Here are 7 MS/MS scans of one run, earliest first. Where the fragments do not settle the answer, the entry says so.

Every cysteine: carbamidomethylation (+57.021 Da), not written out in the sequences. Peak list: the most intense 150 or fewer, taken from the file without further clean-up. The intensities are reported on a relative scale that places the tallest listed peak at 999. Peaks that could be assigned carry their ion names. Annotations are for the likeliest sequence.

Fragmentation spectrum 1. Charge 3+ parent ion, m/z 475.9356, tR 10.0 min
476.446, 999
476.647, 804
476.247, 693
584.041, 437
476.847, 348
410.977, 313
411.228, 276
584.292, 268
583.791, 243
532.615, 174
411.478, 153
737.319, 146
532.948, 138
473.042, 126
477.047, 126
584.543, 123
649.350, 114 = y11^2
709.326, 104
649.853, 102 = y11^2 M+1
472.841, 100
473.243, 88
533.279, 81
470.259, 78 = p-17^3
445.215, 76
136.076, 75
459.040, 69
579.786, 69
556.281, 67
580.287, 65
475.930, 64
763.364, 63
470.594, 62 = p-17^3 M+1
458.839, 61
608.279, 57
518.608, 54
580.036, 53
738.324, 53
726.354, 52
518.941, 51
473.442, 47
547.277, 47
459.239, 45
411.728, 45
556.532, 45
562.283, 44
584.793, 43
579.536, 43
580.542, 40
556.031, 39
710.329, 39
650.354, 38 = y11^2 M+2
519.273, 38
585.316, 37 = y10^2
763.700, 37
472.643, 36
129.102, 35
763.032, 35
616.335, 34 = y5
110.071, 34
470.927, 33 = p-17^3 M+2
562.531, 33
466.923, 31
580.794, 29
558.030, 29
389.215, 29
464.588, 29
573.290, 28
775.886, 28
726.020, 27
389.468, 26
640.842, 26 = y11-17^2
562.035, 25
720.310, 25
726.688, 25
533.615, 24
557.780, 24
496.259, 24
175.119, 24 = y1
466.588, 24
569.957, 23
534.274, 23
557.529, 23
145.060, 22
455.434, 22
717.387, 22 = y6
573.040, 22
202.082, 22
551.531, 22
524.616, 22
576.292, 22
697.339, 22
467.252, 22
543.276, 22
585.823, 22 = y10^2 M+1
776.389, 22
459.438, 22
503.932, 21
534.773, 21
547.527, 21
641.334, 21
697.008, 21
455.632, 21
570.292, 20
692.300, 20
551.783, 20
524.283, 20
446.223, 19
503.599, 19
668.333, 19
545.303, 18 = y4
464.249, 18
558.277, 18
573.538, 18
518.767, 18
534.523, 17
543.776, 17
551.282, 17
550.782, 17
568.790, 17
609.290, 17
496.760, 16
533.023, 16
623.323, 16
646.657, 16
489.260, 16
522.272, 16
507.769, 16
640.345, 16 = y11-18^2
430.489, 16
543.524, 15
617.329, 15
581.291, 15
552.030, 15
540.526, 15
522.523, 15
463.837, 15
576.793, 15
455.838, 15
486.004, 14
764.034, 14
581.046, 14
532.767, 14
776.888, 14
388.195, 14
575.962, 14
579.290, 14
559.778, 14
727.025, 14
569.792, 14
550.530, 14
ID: KQRPQATAEQIR (tentative, 60%)

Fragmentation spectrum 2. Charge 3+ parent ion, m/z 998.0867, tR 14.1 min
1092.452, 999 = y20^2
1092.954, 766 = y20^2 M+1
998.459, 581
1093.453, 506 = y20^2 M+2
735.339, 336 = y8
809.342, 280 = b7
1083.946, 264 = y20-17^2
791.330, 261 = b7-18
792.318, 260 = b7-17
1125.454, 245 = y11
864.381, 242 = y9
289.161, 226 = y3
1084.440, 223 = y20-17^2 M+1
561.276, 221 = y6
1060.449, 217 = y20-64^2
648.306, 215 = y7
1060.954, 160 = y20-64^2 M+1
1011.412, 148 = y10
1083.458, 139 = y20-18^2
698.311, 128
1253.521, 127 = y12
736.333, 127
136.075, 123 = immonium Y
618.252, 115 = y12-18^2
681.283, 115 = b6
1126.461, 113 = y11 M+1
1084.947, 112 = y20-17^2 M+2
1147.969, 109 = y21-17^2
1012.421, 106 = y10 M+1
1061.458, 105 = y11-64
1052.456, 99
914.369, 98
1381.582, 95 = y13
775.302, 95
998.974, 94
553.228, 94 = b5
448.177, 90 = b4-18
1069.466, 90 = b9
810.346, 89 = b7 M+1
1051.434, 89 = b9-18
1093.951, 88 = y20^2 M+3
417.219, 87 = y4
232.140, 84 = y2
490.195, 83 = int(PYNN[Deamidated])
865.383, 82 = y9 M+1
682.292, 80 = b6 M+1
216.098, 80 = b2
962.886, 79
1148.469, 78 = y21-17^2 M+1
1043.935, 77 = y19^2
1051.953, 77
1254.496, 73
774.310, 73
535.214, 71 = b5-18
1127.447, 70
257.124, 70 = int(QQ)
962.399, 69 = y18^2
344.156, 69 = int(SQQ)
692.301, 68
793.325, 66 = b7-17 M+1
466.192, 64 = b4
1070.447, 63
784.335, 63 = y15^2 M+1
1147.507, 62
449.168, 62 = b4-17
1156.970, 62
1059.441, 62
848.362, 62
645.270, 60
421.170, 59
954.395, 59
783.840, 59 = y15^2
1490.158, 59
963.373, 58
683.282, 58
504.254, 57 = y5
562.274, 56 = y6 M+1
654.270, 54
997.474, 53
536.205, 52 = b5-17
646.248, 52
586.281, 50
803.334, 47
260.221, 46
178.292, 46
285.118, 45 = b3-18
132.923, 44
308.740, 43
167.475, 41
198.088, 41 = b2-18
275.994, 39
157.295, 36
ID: QSSYSQQPYNN[Deamidated]QGQQQNM[Oxidation]ESSGSQGGR (tentative, 45%); alternatively QSSYSQQPYN[Deamidated]NQGQQQNM[Oxidation]ESSGSQGGR (doubtful, 25%); alternatively QSSYSQQPYNNQ[Deamidated]GQQQNM[Oxidation]ESSGSQGGR (doubtful, 15%); alternatively QSSYSQQPYNNQGQ[Deamidated]QQNM[Oxidation]ESSGSQGGR (doubtful, 10%)
The peaks do not settle the modification site.

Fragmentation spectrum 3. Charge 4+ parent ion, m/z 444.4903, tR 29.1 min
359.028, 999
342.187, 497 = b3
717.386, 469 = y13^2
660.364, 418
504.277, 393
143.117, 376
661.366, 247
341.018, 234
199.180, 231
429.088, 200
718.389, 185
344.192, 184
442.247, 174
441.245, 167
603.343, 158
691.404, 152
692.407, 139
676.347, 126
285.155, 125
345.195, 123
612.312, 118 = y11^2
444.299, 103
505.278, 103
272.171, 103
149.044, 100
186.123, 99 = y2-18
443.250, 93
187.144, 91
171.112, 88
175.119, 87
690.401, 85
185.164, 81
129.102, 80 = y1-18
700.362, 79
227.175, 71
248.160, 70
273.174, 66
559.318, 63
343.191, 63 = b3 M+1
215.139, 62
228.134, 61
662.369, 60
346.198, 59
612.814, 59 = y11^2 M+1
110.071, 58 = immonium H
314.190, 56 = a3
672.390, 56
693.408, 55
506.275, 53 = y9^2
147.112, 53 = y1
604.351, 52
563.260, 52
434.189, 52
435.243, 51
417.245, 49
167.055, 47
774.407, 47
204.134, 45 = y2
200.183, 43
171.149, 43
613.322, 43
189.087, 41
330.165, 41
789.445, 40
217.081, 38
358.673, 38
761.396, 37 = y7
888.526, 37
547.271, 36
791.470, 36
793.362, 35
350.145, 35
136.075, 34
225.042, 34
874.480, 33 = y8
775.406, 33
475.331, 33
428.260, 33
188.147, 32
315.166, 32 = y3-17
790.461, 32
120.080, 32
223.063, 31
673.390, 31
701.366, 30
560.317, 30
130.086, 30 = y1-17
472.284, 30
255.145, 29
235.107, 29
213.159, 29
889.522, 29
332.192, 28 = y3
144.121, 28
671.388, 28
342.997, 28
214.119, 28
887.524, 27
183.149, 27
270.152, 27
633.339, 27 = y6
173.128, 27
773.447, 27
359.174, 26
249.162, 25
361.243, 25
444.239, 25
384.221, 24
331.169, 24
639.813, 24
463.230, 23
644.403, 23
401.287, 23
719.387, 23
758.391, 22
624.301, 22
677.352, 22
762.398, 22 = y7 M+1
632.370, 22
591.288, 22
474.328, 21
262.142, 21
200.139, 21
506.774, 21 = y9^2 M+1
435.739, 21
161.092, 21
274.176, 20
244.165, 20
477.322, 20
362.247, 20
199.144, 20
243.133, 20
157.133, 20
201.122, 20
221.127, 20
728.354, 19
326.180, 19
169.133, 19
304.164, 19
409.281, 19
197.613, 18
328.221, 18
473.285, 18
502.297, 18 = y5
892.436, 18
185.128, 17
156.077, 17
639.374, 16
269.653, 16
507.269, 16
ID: RGQPLPDHLQMAVQGK (confident, 99%)
Explained intensity: 18%; Peptide ends: one end was not made by the enzyme

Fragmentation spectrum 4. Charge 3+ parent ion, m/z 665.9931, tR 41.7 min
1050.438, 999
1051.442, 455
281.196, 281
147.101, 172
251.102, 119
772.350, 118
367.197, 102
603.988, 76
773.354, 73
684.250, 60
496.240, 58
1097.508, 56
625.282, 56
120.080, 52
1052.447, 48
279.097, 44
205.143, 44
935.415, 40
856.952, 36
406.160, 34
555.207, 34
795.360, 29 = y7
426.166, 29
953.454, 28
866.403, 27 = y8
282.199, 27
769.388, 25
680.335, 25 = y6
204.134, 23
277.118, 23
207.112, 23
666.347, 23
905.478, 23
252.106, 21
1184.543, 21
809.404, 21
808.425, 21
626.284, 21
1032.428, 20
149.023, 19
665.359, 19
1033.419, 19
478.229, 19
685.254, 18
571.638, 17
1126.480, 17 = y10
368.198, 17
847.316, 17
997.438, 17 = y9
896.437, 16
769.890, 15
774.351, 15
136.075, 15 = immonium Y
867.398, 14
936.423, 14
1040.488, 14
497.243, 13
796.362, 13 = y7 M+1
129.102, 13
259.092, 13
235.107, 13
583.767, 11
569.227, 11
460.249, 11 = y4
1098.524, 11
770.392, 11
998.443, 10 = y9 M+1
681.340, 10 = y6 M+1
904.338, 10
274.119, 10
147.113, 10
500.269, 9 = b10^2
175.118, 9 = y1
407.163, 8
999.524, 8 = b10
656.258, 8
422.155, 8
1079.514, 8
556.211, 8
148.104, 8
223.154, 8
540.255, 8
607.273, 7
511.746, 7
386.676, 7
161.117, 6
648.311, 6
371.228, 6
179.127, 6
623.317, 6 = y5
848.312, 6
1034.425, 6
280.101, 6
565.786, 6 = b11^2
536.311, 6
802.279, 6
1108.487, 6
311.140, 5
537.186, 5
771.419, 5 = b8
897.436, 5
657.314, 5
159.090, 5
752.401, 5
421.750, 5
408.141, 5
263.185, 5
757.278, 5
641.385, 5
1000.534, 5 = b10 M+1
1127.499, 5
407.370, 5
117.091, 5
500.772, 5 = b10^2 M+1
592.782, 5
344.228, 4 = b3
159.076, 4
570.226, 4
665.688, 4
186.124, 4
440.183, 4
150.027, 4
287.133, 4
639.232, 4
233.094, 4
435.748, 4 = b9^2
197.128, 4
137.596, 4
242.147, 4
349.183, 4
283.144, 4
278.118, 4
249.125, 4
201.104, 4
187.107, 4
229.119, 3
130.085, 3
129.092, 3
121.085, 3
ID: KSKPGAAMVEMADGYAVDR (fairly confident, 90%)
Explained intensity: 6%; Peptide ends: one end was not made by the enzyme

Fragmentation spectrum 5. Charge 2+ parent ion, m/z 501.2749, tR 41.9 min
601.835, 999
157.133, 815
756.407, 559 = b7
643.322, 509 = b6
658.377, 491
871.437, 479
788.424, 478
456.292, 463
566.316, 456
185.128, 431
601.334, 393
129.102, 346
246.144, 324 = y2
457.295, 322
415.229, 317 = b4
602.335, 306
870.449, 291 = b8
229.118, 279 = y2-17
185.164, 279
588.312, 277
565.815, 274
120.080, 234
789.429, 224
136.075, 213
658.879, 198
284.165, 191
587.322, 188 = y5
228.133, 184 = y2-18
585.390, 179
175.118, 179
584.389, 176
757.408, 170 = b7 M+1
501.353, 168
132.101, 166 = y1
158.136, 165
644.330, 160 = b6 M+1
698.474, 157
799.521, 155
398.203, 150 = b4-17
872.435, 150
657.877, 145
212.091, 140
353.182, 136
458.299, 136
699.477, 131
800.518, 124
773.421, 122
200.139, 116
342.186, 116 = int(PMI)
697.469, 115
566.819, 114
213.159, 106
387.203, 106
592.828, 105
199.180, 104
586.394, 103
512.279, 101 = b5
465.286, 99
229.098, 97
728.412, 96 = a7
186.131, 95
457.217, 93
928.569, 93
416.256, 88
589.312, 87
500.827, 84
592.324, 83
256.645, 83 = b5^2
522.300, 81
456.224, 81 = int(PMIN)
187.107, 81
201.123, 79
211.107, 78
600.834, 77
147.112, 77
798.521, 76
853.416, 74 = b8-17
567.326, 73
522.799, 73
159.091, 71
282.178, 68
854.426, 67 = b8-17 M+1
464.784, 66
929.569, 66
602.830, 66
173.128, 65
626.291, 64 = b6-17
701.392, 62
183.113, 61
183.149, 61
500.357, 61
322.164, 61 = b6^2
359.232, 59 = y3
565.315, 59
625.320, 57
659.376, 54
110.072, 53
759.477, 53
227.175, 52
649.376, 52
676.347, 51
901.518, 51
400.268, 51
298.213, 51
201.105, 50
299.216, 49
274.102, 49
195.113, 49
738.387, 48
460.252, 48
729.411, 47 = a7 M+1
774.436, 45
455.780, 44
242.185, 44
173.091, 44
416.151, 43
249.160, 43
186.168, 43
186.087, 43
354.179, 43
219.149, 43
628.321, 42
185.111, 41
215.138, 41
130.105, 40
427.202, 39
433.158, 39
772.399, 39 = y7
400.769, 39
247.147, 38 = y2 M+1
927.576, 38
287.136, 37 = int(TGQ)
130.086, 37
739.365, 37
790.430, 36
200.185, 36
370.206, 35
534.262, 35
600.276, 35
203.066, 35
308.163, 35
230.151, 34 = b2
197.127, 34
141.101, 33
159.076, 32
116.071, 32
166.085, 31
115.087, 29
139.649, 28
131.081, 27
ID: KTGQPMINL (confident, 99%)
Explained intensity: 22%; Peptide ends: one end was not made by the enzyme

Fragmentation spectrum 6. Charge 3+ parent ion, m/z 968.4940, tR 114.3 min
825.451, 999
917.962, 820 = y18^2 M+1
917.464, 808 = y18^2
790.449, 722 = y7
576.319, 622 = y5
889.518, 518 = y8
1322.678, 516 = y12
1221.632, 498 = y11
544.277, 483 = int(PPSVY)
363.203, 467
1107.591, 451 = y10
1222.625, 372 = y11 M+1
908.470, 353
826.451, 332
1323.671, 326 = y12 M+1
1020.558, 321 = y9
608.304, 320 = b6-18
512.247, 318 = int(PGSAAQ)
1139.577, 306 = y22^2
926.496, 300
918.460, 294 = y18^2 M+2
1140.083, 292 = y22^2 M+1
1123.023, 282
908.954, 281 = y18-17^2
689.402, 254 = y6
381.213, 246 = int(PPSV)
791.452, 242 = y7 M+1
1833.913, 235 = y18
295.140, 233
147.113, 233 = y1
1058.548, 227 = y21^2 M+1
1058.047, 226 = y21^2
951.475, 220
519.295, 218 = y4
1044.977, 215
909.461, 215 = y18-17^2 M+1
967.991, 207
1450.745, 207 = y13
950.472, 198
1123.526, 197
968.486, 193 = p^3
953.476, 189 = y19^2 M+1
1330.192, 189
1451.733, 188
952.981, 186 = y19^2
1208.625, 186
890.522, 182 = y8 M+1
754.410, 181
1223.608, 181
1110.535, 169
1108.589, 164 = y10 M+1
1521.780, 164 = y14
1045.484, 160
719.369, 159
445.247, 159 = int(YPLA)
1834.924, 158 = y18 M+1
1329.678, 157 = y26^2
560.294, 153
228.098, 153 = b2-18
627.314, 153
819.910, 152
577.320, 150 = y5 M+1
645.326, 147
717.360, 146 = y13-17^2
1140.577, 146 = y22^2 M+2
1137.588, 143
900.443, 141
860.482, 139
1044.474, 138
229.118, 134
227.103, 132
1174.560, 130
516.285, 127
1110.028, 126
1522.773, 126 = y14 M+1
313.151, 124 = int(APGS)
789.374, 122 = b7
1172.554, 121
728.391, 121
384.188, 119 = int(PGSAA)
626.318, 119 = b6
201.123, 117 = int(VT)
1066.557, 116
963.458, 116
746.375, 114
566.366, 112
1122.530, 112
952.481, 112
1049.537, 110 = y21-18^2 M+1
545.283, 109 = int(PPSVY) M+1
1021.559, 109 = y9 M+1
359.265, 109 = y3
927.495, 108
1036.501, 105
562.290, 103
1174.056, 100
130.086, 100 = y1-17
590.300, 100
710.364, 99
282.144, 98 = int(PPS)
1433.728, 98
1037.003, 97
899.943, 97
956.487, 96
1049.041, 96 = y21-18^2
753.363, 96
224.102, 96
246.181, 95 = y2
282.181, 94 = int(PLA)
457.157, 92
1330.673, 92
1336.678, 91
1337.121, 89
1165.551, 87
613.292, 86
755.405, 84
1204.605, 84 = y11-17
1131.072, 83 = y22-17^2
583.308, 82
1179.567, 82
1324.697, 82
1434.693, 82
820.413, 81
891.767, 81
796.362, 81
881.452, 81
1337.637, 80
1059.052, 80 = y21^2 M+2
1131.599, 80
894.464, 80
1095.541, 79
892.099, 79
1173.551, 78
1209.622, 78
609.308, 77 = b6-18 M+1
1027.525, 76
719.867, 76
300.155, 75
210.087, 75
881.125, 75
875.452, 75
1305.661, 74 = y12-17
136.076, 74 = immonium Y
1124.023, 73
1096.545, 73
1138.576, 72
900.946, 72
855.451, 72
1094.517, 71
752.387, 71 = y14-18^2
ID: [Carbamyl]-TTPPSVYPLAPGSAAQTNSMVTLGCLVK (doubtful, 25%)

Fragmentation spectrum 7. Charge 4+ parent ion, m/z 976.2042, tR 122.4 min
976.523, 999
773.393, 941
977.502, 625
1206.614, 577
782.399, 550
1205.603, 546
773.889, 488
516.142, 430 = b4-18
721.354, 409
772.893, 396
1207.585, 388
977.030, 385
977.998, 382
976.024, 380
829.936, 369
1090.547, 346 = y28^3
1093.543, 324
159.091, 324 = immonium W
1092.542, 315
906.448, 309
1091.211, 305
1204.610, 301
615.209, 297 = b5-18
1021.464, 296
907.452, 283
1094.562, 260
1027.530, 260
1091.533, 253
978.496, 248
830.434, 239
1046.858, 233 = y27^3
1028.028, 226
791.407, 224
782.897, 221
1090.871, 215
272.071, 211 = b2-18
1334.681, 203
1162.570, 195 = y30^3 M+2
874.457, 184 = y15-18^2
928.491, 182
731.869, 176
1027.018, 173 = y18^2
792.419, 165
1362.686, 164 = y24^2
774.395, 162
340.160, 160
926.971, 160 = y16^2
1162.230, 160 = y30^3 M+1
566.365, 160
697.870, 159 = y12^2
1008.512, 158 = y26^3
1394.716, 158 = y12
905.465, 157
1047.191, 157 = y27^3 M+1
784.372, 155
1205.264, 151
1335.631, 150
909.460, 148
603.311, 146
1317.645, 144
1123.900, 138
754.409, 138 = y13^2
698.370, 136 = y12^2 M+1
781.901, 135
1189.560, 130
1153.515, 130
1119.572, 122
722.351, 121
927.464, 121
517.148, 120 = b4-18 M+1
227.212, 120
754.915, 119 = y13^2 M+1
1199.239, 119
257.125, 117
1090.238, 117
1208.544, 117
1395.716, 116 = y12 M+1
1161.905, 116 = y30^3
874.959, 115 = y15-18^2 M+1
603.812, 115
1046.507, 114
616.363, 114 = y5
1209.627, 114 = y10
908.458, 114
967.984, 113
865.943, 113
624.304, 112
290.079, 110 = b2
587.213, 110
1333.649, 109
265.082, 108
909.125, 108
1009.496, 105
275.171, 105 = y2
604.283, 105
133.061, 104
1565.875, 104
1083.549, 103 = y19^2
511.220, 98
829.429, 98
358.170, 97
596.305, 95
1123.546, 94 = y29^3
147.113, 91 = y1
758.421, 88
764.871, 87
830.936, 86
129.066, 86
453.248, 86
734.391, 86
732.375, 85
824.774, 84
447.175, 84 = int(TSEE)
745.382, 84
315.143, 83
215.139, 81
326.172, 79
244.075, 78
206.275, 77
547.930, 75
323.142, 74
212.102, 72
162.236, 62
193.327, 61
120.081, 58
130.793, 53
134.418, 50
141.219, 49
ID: ECEDVMDWIN[Deamidated]DKEAIVTSEELGQDLEHVEVLQK (leaning, 80%)

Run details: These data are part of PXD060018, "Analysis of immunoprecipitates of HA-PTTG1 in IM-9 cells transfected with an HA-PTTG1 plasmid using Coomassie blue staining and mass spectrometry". Sample organism: Homo sapiens. The digesting enzyme was trypsin. The peptide ions were fragmented by HCD; the mass spectrometer was LTQ Orbitrap.